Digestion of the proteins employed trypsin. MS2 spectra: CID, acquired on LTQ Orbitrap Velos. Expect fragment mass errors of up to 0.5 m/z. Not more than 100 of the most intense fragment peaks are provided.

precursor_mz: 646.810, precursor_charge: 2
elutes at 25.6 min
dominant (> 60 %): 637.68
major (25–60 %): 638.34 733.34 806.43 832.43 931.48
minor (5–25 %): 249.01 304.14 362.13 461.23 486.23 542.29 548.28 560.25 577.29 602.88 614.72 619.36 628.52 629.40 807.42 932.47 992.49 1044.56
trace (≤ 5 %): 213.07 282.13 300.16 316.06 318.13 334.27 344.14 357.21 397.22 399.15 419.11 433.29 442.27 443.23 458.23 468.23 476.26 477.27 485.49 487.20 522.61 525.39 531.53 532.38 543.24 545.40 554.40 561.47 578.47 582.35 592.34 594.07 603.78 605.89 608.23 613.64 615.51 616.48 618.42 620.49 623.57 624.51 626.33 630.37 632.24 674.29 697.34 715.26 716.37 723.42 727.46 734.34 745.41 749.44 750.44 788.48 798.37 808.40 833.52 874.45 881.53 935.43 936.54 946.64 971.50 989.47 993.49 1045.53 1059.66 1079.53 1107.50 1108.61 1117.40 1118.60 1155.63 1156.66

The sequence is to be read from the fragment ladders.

The neutral mass of the precursor (m/z 646.810, 2+) is 1291.605 Da.

y series, read from the C-terminus, starting from water plus a proton (19.018):
y2 304.14: +285.12 = a mass that would fit E + R, or V + W
y3 419.11: +114.97 = D
y4 548.28: +129.17 = E
y5 619.36: +71.08 = A
y6 733.34: +113.98 = N
y7 832.43: +99.09 = V
y8 931.48: +99.05 = V
y9 1044.56: +113.08 = L/I
MH+ - last y ion: 248.05 = a mass that would fit F + T, or M(+15.99) + T

b series | from N-terminus | start H+ (1.007):
b2 249.01: +248.00 = a mass that would fit F + T, or M(+15.99) + T
b3 362.13: +113.12 = L/I
b4 461.23: +99.10 = V
b5 560.25: +99.02 = V
b7 745.41: +185.16 = a mass that would fit A + N, or G + K/Q
b9 989.47: +244.06 = a mass that would fit D + E, or F + P, or L/I + M, or M(+15.99) + P
b10 1118.60: +129.13 = E
Whole peptide (MH+, less water) minus the last b ion: 156.00 = R

Result: [248.00 Da]LVVNAEDER, incomplete where a mass is shown. L is written for L/I.

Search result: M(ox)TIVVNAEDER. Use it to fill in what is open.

The gap of 248.00 is M(ox)T, calculated 248.083.
Peptide mass: 1291.608 Da (calculated).

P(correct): 0.99
Interpreted peaks: 304.14 y2+, 419.11 y3+, 548.28 y4+, 619.36 y5+, 733.34 y6+, 832.43 y7+, 931.48 y8+, 1044.56 y9+, 249.01 b2+, 362.13 b3+, 461.23 b4+, 560.25 b5+, 745.41 b7+, 989.47 b9+, 1118.60 b10+, 715.26 y6-H2O+, 344.14 b3-H2O+, 443.23 b4-H2O+, 542.29 b5-H2O+, 971.50 b9-H2O+, 433.29 a4+, 532.38 a5+, 637.68 precursor-H2O++, 543.24 b5-H2O+ M+1, 620.49 y5+ M+1, 734.34 y6+ M+1, 833.52 y7+ M+1, 932.47 y8+ M+1, 1045.53 y9+ M+1